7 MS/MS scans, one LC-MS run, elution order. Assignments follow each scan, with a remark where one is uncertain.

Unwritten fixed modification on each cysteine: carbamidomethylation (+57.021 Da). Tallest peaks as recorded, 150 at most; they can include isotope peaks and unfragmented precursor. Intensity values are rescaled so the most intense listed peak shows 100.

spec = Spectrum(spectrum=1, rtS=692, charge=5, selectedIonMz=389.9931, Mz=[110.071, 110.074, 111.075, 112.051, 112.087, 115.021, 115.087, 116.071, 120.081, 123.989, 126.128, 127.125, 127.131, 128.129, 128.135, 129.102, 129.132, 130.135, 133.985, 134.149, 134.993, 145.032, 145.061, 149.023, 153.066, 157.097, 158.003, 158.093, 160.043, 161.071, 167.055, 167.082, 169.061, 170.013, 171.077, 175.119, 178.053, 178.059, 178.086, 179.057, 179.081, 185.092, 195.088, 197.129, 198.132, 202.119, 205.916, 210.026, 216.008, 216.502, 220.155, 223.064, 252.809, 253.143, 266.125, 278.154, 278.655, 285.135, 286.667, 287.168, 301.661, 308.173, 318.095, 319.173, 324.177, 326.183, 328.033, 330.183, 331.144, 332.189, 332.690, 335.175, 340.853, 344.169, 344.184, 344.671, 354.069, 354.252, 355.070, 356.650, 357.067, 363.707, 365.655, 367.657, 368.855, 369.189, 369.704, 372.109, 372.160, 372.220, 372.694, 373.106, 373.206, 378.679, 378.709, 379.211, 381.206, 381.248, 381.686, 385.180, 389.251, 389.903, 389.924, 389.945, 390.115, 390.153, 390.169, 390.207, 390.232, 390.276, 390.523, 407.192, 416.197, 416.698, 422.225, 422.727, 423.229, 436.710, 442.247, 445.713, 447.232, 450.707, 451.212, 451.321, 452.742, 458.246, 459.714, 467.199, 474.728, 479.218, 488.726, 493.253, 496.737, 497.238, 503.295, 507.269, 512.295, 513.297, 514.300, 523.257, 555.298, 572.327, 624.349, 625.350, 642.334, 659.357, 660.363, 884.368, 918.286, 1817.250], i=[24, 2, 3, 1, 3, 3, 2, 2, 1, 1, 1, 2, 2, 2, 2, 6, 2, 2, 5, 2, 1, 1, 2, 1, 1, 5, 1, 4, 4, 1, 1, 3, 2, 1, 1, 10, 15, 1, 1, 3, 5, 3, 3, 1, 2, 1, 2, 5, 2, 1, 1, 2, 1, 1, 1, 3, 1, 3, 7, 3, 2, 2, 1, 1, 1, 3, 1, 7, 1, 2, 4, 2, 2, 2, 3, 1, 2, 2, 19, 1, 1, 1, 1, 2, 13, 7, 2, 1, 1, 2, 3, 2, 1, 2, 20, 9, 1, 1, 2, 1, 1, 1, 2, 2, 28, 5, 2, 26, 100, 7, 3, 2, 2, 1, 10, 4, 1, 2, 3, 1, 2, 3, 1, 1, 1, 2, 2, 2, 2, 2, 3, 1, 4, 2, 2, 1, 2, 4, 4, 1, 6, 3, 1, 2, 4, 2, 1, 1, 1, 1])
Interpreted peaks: 175.12 y1 +R, 572.33 y5, 286.67 y5++, 659.36 y6 +S, 330.18 y6++, 378.71 y7++ +P, 252.81 y7+++, 422.23 y8++ +S, 308.17 b3 +LGH, 493.25 b5 +GQ, 344.17 b7++ +HG, 416.20 b9++ +SG, 459.71 b10++ +S, 158.09 y1-NH3, 458.25 y4-NH3, 555.30 y5-NH3, 278.15 y5-NH3++, 642.33 y6-NH3, 369.70 y7-H2O++, 378.68 b8-H2O++, 407.19 b9-H2O++, 450.71 b10-H2O++, 479.22 b11-H2O++, 110.07 Imm-H, 112.09 Imm-R-NH3, 111.08 Imm-H 13C, 253.14 y7+++ 13C, 278.66 y5-NH3++ 13C, 287.17 y5++ 13C, 344.67 b7++ 13C, 379.21 y7++ 13C, 416.70 b9++ 13C, 422.73 y8++ 13C, 423.23 y8++ 13C2, 451.21 b10-H2O++ 13C, 660.36 y6 13C
Assignment: LGHGQHGSGSGQSPSPSRGR
Confidence: very high, 99%
Lower-ranked matches: -
Mods: none; Formula: C77H124N32O28; Precursor error: +1.5 ppm; Source protein: Hornerin (HRNR, Q86YZ3); Observed mass: 1944.929 Da; Termini: one end was not made by the enzyme; Order not fixed by the main ion series: L1-H3, G4-Q5, H6-G7, S8-G9, G11-Q12, P16-G19

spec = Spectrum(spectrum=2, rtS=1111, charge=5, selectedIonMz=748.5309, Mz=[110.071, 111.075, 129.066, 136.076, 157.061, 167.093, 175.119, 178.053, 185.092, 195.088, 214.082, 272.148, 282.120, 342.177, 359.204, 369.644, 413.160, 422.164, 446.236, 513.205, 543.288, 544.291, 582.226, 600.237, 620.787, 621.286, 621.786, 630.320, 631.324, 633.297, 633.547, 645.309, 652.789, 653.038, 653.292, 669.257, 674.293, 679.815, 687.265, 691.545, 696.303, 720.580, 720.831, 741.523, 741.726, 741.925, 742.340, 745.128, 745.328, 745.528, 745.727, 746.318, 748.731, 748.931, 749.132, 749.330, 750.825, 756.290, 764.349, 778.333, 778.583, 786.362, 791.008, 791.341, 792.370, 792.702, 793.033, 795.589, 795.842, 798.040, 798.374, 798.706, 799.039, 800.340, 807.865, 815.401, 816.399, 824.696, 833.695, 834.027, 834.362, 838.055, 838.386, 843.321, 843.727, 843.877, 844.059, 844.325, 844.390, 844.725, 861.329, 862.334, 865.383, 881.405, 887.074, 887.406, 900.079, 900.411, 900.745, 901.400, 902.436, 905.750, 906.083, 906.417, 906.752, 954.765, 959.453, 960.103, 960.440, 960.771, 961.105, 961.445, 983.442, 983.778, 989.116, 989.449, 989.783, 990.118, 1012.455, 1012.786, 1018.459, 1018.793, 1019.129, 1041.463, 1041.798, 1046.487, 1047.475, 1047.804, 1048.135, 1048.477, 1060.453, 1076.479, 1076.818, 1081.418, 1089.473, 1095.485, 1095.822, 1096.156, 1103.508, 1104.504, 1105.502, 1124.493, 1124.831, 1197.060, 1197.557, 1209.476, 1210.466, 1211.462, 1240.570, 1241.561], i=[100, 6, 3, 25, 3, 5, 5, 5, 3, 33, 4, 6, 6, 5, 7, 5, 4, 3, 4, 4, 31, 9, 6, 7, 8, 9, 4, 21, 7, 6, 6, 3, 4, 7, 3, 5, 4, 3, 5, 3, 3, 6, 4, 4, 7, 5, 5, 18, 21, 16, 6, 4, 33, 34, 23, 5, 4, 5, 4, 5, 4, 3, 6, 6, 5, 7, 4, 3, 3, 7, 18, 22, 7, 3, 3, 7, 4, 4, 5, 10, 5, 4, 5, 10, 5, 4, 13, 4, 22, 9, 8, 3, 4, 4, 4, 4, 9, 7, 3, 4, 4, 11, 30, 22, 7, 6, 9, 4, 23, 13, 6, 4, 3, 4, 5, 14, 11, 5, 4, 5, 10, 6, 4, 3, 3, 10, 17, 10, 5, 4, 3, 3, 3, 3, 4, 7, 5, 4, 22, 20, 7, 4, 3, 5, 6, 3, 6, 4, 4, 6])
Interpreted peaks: 175.12 y1 +R, 359.20 y3 +PS, 446.24 y4 +S, 543.29 y5 +P, 272.15 y5++, 630.32 y6 +S, 815.40 y8 +GQ, 902.44 y9 +S, 959.45 y10 +G, 1046.49 y11 +S, 1103.51 y12 +G, 1240.57 y13 +H, 620.79 y13++, 1197.06 y25++, 798.37 y25+++, 844.06 y26+++ +H, 905.75 y28+++ +GQ, 960.10 y29+++ +Y, 989.12 y30+++ +S, 195.09 b2 +HG, 282.12 b3 +S, 513.21 b6 +SSG, 600.24 b7 +S, 687.27 b8 +S, 861.33 b10 +SS, 1081.42 b12 +YG, 1209.48 b13 +Q, 1060.45 b22++, 791.01 b25+++ +GHG, 833.70 b26+++ +Q, 342.18 y3-NH3, 582.23 b7-H2O, 669.26 b8-H2O, 756.29 b9-H2O, 843.32 b10-H2O, 422.16 b10-H2O++, 167.09 a2, 745.13 parent-NH3^5, 185.09 int SP, 110.07 Imm-H, 136.08 Imm-Y, 111.08 Imm-H 13C, 544.29 y5 13C, 621.29 y13++ 13C, 621.79 y13++ 13C2, 631.32 y6 13C, 745.33 parent-NH3^5 13C, 745.53 parent-NH3^5 13C2, 745.73 parent-NH3^5 13C3, 791.34 b25+++ 13C, 798.71 y25+++ 13C, 799.04 y25+++ 13C2, 816.40 y8 13C, 834.03 b26+++ 13C, 834.36 b26+++ 13C2, 844.39 y26+++ 13C, 844.73 y26+++ 13C2, 862.33 b10 13C, 906.08 y28+++ 13C, 906.42 y28+++ 13C2, 906.75 y28+++ 13C3, 989.45 y30+++ 13C, 989.78 y30+++ 13C2, 990.12 y30+++ 13C3, 1104.50 y12 13C, 1105.50 y12 13C2, 1197.56 y25++ 13C
Assignment: HGSSSGSSSSYGQHGSGSRQ(deam)SLGHGQHGSGSGQSPSPSR
Confidence: low, 50%
Lower-ranked matches: HGSSSGSSSSYGQ(deam)HGSGSRQSLGHGQHGSGSGQSPSPSR (very low, 25%); HGSSSGSSSSYGQHGSGSRQSLGHGQ(deam)HGSGSGQSPSPSR (very low, 15%)
Source protein: Hornerin (HRNR, Q86YZ3); Observed mass: 3737.618 Da

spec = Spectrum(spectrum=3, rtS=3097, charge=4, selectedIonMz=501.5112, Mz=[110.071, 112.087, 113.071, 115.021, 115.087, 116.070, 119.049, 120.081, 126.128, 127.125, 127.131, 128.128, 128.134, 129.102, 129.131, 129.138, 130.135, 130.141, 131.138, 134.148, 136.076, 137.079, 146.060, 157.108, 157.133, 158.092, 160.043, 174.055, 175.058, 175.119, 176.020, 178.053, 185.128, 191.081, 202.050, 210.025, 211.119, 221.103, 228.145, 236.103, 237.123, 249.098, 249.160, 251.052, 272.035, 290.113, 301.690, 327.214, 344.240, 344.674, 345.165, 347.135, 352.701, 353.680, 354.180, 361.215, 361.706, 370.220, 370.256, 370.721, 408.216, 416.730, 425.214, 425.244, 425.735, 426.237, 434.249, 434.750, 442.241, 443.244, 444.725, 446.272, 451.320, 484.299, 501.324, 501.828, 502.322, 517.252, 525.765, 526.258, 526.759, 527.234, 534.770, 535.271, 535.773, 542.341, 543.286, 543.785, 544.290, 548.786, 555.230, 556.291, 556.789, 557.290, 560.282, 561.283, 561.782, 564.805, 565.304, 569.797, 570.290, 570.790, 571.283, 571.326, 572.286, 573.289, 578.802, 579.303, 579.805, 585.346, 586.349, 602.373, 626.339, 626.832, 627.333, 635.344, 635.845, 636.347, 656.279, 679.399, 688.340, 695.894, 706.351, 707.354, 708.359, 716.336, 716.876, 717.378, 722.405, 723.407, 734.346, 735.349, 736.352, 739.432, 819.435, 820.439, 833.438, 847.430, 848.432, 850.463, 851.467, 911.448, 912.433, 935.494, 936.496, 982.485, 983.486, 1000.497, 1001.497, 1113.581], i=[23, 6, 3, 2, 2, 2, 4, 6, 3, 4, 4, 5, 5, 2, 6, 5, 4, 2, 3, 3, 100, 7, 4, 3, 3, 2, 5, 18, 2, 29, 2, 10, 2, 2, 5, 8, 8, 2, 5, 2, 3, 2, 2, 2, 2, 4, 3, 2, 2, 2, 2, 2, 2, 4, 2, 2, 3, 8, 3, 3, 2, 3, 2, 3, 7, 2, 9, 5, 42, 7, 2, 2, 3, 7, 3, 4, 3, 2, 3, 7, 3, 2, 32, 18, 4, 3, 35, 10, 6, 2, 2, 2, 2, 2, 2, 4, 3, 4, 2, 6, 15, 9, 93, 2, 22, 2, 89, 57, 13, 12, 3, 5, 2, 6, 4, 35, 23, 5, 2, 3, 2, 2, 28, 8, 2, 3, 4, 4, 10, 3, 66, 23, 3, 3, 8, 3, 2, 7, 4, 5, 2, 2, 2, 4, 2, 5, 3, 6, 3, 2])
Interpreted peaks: 175.12 y1 +R, 602.37 y5, 301.69 y5++, 739.43 y6 +H, 370.22 y6++, 434.25 y7++ +Q, 543.29 y8++ +W(diox), 578.80 y9++ +A, 635.34 y10++ +L, 716.88 y11++ +Y, 444.73 y14++++ +VDE, 228.15 b2 +AR, 327.21 b3 +V, 442.24 b4 +D, 571.28 b5 +E, 734.35 b6 +Y, 847.43 b7 +L, 157.11 y1-H2O, 158.09 y1-NH3, 484.30 y4-NH3, 585.35 y5-NH3, 722.41 y6-NH3, 361.22 y6-H2O++, 361.71 y6-NH3++, 850.46 y7-NH3, 425.24 y7-H2O++, 425.74 y7-NH3++, 534.77 y8-NH3++, 569.80 y9-H2O++, 570.29 y9-NH3++, 626.34 y10-H2O++, 626.83 y10-NH3++, 211.12 b2-NH3, 425.21 b4-NH3, 716.34 b6-H2O, 706.35 a6, 819.44 a7, 157.13 int LA-CO, 185.13 int LA, 290.11 int AW(diox), 347.14 int W(diox)Q, 555.23 int AW(diox)QH, 110.07 Imm-H, 112.09 Imm-R-NH3, 136.08 Imm-Y, 137.08 Imm-Y 13C, 370.72 y6++ 13C, 426.24 y7-NH3++ 13C, 434.75 y7++ 13C, 443.24 b4 13C, 535.27 y8-NH3++ 13C, 535.77 y8-NH3++ 13C2, 543.79 y8++ 13C, 544.29 y8++ 13C2, 570.79 y9-NH3++ 13C, 572.29 b5 13C, 573.29 b5 13C2, 579.30 y9++ 13C, 579.81 y9++ 13C2, 586.35 y5-NH3 13C, 627.33 y10-NH3++ 13C, 635.85 y10++ 13C, 636.35 y10++ 13C2, 707.35 a6 13C, 708.36 a6 13C2, 717.38 y11++ 13C, 723.41 y6-NH3 13C, 735.35 b6 13C, 736.35 b6 13C2, 820.44 a7 13C, 848.43 b7 13C, 851.47 y7-NH3 13C
Assignment: ARVDEYLAW(diox)QHTGLRR
Confidence: high, 90%
Lower-ranked matches: -
Mods: dioxidation on W9; Formula: C87H135N29O26; Precursor error: +1.2 ppm; Source protein: Glutathione S-transferase theta-1 (Gstt1, Q64471); Observed mass: 2002.016 Da; Order not fixed by the main ion series: A1-R2, T12-R15

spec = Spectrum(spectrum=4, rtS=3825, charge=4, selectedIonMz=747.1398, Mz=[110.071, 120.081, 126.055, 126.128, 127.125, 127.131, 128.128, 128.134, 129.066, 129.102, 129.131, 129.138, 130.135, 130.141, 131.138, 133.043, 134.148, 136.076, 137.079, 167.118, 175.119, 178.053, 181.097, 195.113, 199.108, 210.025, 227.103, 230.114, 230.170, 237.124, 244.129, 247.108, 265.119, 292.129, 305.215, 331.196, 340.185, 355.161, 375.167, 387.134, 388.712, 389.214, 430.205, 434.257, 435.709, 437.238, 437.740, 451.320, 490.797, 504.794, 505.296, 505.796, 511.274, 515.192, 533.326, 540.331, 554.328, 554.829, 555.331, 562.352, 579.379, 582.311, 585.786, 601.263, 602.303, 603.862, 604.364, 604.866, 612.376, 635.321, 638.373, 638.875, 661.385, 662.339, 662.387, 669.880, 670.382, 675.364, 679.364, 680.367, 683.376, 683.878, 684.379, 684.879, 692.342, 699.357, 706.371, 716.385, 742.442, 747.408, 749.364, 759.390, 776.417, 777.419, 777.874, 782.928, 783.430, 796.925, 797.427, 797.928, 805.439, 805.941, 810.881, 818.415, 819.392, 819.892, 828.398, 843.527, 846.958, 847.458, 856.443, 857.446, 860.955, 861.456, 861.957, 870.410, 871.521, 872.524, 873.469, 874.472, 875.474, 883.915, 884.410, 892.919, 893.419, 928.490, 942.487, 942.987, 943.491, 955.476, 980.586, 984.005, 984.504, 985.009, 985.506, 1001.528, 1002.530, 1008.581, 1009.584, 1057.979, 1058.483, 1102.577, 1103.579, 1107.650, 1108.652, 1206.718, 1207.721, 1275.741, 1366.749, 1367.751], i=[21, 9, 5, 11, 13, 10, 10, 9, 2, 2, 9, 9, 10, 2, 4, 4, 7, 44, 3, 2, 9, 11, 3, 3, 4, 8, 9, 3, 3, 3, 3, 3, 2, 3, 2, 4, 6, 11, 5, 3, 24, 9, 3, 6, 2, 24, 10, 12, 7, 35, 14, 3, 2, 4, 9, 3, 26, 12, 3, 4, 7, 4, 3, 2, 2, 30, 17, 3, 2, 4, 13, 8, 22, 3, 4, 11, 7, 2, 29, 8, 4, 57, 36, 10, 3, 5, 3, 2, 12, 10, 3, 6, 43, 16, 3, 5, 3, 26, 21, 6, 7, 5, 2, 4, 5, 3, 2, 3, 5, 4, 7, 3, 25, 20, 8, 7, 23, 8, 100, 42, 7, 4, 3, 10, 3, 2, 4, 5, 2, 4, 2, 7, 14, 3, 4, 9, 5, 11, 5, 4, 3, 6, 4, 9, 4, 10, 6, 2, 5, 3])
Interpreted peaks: -
Assignment: unidentified
Observed mass: 2984.530 Da

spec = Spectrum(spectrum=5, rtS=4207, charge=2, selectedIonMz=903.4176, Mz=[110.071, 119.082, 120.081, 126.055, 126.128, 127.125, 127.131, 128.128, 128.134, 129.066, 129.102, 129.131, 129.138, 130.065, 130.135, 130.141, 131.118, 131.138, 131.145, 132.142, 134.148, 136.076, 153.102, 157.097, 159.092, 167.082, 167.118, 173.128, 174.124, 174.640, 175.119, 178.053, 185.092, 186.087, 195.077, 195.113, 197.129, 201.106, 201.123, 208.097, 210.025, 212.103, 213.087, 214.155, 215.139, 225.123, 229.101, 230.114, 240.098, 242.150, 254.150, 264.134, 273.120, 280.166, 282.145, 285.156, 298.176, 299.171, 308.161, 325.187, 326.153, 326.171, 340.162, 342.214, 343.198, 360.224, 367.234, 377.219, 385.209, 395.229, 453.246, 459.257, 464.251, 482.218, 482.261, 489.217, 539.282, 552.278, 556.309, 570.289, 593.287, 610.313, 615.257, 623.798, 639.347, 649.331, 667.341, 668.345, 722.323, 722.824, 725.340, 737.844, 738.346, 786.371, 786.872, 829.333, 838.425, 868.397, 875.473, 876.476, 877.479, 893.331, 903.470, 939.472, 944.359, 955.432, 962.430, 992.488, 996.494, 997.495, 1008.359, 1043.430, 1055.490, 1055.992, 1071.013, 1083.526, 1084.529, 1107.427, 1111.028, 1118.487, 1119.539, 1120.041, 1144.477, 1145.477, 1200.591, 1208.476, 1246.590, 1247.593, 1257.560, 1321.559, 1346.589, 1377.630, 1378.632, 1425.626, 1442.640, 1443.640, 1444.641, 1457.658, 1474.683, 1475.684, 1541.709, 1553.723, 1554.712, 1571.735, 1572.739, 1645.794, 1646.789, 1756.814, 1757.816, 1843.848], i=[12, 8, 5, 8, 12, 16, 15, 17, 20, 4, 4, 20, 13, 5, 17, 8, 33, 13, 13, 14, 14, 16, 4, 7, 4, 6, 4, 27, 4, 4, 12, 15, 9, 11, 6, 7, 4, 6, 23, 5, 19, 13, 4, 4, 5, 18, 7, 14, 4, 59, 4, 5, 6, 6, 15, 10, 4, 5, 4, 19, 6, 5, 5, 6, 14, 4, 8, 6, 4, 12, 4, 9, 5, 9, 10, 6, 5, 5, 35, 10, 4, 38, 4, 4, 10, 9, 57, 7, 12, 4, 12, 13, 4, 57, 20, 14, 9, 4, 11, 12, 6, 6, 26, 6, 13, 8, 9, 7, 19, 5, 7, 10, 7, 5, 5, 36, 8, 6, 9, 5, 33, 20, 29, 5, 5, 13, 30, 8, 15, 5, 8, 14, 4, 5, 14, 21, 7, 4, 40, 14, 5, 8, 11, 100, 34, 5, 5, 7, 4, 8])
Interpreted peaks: 175.12 y1 +R, 893.33 y7, 1008.36 y8 +D, 1107.43 y9 +V, 1208.48 y10 +T, 1321.56 y11 +I, 201.12 b2 +TV, 1443.64 b13, 829.33 y7-CH4SO, 944.36 y8-CH4SO, 1043.43 y9-CH4SO, 1144.48 y10-CH4SO, 1257.56 y11-CH4SO, 1442.64 y13-CH4SO, 1541.71 y14-CH4SO, 173.13 a2, 136.08 Imm-Y, 1145.48 y10-CH4SO 13C, 1444.64 b13 13C
Assignment: TVVGQITVDM(ox)M(diox)YGGMR
Confidence: very low, 20%
Lower-ranked matches: TVVGQITVDMM(ox)YGGM(diox)R (very low, 10%); TVVGQITVDM(ox)MYGGM(diox)R (very low, 10%)
Observed mass: 1804.821 Da

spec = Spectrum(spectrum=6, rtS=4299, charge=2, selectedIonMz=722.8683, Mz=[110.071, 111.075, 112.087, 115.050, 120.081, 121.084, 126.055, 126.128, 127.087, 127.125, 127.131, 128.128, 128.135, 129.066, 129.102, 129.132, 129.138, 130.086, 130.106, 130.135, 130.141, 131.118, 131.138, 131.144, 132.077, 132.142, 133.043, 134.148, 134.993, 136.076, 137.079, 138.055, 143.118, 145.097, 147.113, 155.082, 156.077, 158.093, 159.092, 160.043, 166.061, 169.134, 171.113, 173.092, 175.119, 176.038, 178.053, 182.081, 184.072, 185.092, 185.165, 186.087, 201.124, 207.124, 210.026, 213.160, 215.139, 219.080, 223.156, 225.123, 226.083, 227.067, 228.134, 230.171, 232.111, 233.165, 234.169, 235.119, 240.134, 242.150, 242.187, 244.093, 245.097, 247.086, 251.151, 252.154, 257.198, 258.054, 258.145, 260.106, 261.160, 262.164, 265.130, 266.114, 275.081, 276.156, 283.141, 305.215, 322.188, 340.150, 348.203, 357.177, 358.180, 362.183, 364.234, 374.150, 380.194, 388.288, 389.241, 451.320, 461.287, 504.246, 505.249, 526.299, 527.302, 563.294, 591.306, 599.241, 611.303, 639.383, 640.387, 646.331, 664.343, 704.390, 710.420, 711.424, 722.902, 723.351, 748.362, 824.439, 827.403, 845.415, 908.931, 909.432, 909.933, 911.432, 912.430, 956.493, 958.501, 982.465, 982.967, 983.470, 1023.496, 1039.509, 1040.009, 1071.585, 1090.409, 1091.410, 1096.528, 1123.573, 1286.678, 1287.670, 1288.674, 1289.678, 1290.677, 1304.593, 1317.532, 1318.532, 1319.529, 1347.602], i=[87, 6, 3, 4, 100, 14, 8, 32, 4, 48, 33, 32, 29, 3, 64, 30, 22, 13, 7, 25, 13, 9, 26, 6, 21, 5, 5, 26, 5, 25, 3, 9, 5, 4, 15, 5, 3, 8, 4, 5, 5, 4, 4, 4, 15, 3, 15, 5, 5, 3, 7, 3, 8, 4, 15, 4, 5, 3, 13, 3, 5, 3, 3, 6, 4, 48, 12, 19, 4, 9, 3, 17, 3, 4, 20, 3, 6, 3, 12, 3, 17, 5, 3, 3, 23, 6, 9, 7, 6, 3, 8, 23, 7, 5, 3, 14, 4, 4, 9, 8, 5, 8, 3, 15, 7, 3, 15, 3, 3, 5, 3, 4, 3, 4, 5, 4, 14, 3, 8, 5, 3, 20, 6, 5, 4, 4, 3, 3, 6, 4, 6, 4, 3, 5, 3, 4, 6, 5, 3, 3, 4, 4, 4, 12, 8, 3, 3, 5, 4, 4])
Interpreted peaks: 182.08 y1 +Y, 611.30 y6, 748.36 y7 +H, 845.42 y8 +P, 958.50 y9 +L, 1071.59 y10 +I, 275.08 b2 +NC, 374.15 b3 +V, 827.40 y8-H2O, 258.05 b2-NH3, 247.09 a2, 110.07 Imm-H, 133.04 Imm-C(cam), 136.08 Imm-Y, 111.08 Imm-H 13C, 137.08 Imm-Y 13C
Assignment: NCVILPHIGSATY
Confidence: low, 50%
Lower-ranked matches: -
Observed mass: 1443.722 Da

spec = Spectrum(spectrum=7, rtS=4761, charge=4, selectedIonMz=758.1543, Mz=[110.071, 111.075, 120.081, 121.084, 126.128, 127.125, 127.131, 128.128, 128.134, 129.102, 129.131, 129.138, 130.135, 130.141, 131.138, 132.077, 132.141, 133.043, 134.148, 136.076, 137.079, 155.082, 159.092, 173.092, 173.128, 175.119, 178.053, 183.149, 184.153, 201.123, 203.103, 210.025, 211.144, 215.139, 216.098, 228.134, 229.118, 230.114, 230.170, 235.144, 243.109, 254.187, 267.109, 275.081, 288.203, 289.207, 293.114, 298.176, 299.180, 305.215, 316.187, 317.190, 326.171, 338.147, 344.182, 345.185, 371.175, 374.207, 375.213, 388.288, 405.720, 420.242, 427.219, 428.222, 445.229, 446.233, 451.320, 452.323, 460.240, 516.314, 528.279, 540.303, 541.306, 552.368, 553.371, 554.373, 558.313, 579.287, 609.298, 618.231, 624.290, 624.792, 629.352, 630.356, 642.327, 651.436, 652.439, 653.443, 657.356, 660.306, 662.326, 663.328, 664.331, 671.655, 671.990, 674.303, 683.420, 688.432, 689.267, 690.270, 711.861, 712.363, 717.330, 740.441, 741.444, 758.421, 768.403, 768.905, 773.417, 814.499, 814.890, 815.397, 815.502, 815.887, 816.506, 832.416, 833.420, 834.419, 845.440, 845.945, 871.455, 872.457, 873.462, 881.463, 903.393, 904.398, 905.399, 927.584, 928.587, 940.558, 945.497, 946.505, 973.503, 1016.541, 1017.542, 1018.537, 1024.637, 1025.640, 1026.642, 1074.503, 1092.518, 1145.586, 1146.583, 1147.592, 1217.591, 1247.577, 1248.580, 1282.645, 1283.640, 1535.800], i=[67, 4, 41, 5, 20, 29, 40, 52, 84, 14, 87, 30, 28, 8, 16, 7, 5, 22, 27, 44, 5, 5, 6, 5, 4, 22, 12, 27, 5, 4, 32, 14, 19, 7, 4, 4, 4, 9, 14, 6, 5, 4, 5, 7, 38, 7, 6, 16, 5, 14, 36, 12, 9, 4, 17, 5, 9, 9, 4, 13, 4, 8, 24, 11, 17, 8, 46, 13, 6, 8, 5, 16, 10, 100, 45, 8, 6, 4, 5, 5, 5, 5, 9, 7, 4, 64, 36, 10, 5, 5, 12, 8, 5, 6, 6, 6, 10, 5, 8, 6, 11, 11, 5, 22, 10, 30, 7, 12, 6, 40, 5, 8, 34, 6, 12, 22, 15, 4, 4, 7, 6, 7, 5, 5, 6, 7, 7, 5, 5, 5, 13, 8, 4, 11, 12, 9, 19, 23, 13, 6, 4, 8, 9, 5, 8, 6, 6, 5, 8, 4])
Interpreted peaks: 175.12 y1 +R, 683.42 y6, 740.44 y7 +G, 940.56 y9 +SL, 173.09 b2 +TA, 711.86 b14++, 1535.80 b15 +I, 768.40 b15++, 845.44 b17++ +PG, 155.08 b2-H2O, 110.07 Imm-H, 111.08 Imm-H 13C, 712.36 b14++ 13C, 741.44 y7 13C, 768.91 b15++ 13C, 845.95 b17++ 13C
Assignment: TALAMGADRGIHVEIPGAQAESLGPLQVAR via the M+1 peak
Confidence: very low, 30%
Lower-ranked matches: TALAMGADRGIHVEIPGAQ(deam)AESLGPLQVAR (very low, 15%)
Observed mass: 3028.588 Da (M+1 peak)

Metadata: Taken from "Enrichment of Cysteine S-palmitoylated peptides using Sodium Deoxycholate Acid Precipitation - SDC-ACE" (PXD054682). The study's record names Acyrthosiphon pisum and Mus musculus. Carbonate membrane enrichment, NEM blocking of free cysteines, Lys-C/trypsin digestion, TMTpro labelling, SDC acid precipitation, DTT de-palmitoylation and iodoacetamide alkylation, high-pH RP fractionation into 20 fractions; nanoLC C18, Orbitrap Exploris 480, HCD. Recorded for this sample: material: tissue membrane protein fraction (pooled TMT mix of six tissues); tmt channels: kidney, heart, brain, liver, brown adipose tissue, white adipose tissue (2 replicates each), tissue mixture; extract: SDC-ACE enriched de-palmitoylated peptides; method: TMTpro labelling, high pH RP fractionation, Orbitrap Exploris 480, HCD; fraction: high pH fraction 02. Digested with trypsin. Precursor fragmentation: HCD.